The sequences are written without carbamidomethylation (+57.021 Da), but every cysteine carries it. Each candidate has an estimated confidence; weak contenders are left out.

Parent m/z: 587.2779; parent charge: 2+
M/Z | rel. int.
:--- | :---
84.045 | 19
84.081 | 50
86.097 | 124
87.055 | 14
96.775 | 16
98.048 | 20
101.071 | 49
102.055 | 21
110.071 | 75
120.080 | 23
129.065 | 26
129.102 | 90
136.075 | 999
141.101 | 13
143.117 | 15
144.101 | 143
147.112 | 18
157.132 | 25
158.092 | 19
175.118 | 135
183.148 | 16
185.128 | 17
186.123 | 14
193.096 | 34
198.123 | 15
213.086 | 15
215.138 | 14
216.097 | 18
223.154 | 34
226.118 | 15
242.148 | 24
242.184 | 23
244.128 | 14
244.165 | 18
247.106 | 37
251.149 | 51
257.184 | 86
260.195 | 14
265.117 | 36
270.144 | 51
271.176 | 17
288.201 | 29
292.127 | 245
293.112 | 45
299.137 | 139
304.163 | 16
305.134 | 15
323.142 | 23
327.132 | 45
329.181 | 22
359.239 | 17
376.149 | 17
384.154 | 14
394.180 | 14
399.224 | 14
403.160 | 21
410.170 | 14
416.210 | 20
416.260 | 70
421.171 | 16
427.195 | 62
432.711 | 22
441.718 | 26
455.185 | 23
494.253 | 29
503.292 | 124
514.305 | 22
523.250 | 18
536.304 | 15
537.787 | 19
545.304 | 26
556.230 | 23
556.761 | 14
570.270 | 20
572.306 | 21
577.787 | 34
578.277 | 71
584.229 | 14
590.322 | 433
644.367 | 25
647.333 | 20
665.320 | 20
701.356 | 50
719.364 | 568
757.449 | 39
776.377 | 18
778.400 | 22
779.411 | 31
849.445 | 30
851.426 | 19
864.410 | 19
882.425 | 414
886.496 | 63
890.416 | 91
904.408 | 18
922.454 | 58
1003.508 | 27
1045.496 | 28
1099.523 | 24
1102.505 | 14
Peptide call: AGYYESSGALR (0.99)
Modifications: none
Molecular formula: C51H76N14O18
Mass error: -4.2 ppm
Explained intensity: 69%
Peak labels: 175.118 [y1], 288.201 [y2], 359.239 [y3], 416.260 [y4], 503.292 [y5], 590.322 [y6], 719.364 [y7], 882.425 [y8], 441.718 [y8^2], 1045.496 [y9], 523.250 [y9^2], 1102.505 [y10], 129.065 [b2], 292.127 [b3], 455.185 [b4], 584.229 [b5], 158.092 [y1-NH3], 271.176 [y2-NH3], 572.306 [y6-H2O], 701.356 [y7-H2O], 864.410 [y8-H2O], 432.711 [y8-H2O^2], 101.071 [a2], 427.195 [a4], 578.277 [precursor-H2O^2], 157.132 [internal AL-CO], 185.128 [internal AL], 216.097 [internal SGA], 242.148 [internal GAL], 265.117 [internal YE-CO], 293.112 [internal YE], 299.137 [internal YY-CO], 327.132 [internal YY], 329.181 [internal SGAL], 384.154 [internal GYY], 84.045 [imm E-H2O], 86.097 [imm L/I], 102.055 [imm E], 136.075 [imm Y]

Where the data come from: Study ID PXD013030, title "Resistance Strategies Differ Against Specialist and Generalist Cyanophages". Experimental condition: organism: Synechococcus; treatment: cyanophage infection. Proteins were subjected to digestion with trypsin. MS instrument: Q Exactive | fragmentation: HCD.